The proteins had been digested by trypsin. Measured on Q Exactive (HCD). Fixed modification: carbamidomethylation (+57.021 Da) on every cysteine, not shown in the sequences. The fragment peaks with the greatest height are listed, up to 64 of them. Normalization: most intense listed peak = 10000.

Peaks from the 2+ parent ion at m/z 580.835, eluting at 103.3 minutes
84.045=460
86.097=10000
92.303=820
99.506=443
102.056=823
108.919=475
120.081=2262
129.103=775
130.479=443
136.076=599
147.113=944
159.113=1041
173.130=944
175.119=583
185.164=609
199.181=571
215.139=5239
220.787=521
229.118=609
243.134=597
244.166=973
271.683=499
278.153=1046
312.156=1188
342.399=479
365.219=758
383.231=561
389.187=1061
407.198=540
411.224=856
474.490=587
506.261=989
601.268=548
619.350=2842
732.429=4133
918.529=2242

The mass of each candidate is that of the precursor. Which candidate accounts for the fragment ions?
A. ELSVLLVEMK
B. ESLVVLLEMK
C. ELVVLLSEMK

Choice A (ELSVLLVEMK). Matched fragment ions of the b and y series: 8 for A, 4 for B and 5 for C.

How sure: very strong
Matched peaks: 147.113 y1, 278.153 y2, 407.198 y3, 506.261 y4, 619.350 y5, 732.429 y6, 918.529 y8, 243.134 b2, 129.103 y1-H2O, 389.187 y3-H2O, 312.156 b3-H2O, 411.224 b4-H2O, 102.056 a1, 215.139 a2, 229.118 internal-VE, 84.045 Imm-E-H2O, 86.097 Imm-L/I